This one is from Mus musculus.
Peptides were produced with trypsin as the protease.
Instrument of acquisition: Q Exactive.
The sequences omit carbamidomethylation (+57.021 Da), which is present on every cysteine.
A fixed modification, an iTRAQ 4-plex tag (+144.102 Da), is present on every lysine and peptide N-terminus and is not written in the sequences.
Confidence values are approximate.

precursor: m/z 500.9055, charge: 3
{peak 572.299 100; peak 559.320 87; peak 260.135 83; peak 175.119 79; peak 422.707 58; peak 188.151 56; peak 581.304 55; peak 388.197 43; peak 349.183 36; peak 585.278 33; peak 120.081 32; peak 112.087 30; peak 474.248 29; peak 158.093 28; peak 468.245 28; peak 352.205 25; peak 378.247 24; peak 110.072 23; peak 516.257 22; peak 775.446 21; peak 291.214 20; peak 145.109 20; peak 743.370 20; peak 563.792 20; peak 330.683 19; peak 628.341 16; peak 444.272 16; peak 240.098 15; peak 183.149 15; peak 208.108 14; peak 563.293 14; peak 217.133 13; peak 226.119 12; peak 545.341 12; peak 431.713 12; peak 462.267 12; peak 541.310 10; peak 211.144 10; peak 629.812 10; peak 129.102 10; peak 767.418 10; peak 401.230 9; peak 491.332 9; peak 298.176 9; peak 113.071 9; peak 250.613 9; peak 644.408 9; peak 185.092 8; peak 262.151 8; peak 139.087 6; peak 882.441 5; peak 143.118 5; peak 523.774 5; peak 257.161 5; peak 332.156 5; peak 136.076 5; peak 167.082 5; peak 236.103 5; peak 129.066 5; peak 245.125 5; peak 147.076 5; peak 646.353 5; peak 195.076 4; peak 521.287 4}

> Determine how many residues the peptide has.
It has 11 residues.

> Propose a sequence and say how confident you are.
  DPFRDS[Phospho]PLSSR, 99%

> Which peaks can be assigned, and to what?
y10-H3PO4++ 572.299, y5 559.320, b1 260.135, y1 175.119, b6-H3PO4++ 422.707, b5++ 388.197, y3 349.183, imm. F 120.081, imm. R-NH3 112.087, y1-NH3 158.093, precursor-H3PO4+++ 468.245, internal PFRD 516.257, whole tag 145.109, y7-H3PO4 743.370, b4++ 330.683, y6-H3PO4 628.341, internal PL-CO 183.149, y4 462.267, y5-H2O 541.310, internal PL 211.144, internal PFR 401.230, internal PLS 298.176, y2 262.151, y9-H3PO4++ 523.774, y3-NH3 332.156, y2-NH3 245.125

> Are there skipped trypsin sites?
1, on the C-terminal side of R4.